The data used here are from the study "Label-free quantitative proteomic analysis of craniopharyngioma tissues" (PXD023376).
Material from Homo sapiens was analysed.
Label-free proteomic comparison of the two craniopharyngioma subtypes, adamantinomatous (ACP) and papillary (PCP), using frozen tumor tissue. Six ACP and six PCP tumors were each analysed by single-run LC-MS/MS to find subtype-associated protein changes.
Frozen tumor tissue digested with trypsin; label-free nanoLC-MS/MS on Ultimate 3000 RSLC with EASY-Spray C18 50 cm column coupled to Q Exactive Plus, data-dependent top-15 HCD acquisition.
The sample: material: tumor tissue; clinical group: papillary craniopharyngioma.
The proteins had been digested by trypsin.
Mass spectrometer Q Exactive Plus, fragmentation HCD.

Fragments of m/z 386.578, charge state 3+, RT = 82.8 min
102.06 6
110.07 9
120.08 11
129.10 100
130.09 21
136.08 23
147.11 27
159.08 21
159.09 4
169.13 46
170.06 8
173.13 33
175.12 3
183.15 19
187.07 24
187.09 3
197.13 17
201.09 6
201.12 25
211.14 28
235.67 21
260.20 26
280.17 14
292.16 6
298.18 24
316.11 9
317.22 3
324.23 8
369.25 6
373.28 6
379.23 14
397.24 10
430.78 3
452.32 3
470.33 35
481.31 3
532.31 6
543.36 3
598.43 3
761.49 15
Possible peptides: {"PVTVYKPIIK": "90%"}
PTMs: none
Intensity explained: 82%
Bond coverage: 8 of 9
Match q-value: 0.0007
From protein: Isoform 2 of Periostin (POSTN, Q15063-2)
Residues: 665-674
Observed mass: 1156.712 Da
Stretches of unproven order: P1-V2
Annotation: [(147.11, "y(1) +K"), (260.20, "y(2) +I"), (373.28, "y(3) +I"), (470.33, "y(4) +P"), (235.67, "y(4)(2+)"), (598.43, "y(5) +K"), (761.49, "y(6) +Y"), (430.78, "y(7)(2+) +V"), (481.31, "y(8)(2+) +T"), (197.13, "b(2) +PV"), (298.18, "b(3) +T"), (397.24, "b(4) +V"), (129.10, "y(1)-H2O"), (130.09, "y(1)-NH3"), (452.32, "y(4)-H2O"), (280.17, "b(3)-H2O"), (379.23, "b(4)-H2O"), (169.13, "a(2)"), (369.25, "a(4)"), (173.13, "int VT-CO"), (183.15, "int PI-CO"), (201.12, "int VT"), (211.14, "int PI"), (292.16, "int YK"), (324.23, "int PII"), (136.08, "Imm-Y")]